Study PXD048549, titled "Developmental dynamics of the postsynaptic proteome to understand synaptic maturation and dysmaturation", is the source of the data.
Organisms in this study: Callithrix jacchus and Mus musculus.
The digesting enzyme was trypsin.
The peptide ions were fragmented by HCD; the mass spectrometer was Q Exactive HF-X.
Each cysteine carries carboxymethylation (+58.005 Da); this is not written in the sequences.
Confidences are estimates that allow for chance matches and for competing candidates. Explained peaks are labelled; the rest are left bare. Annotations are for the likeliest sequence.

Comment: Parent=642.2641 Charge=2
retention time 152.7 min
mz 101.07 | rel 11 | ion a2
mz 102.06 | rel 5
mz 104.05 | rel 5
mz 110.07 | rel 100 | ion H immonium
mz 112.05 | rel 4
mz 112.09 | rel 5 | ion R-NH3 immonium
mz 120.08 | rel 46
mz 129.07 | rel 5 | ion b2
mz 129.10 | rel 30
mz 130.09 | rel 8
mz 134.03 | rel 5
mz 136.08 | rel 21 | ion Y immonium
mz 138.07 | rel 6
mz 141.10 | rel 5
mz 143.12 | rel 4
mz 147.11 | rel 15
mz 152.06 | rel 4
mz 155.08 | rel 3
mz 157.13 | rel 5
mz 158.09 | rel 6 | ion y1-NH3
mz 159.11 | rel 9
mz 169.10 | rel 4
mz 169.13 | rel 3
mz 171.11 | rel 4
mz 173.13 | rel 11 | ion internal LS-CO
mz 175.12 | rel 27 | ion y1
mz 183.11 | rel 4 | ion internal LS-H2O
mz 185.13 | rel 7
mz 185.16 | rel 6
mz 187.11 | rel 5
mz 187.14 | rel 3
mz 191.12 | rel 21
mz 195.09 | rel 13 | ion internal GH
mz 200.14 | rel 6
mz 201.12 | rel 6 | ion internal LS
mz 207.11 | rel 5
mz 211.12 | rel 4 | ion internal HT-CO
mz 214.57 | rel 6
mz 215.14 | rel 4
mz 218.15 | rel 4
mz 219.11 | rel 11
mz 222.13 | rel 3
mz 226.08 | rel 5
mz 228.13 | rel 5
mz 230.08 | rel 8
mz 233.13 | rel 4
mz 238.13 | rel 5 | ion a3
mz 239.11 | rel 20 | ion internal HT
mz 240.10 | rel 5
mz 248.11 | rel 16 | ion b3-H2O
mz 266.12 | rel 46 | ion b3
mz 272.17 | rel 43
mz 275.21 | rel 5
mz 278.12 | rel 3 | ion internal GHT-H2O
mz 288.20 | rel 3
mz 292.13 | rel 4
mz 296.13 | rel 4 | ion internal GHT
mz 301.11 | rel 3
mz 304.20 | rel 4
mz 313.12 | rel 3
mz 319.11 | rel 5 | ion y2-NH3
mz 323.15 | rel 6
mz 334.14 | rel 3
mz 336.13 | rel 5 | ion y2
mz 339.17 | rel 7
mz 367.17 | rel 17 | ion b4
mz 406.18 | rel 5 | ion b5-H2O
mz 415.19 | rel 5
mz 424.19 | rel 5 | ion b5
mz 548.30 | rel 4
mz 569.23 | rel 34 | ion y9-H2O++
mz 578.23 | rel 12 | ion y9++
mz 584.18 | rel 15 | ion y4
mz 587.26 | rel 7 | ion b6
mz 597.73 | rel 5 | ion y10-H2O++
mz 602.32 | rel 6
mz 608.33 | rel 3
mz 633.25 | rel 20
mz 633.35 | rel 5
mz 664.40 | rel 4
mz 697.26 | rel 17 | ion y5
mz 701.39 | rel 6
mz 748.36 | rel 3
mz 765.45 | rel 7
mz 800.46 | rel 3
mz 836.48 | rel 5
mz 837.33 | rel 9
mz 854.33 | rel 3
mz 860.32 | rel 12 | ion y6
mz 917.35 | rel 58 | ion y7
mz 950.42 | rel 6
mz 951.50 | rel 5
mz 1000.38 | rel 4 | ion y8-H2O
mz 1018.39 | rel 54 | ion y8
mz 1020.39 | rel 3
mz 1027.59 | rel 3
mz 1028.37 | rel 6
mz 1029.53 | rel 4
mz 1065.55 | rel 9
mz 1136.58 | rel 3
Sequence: AGHTGYLSCCR
ID confidence: very strong, 99%
Not ruled out: none found
PTMs: only the fixed ones
Chemical formula: C51H78N16O19S2
Calculated mass: 1282.5071 Da
Share of listed intensity explained: 54%
Bonds covered: 8 of 10
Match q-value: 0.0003
Protein's organism: Mus musculus
Precursor neutral mass: 1282.514 Da
Specificity: one end was not made by the enzyme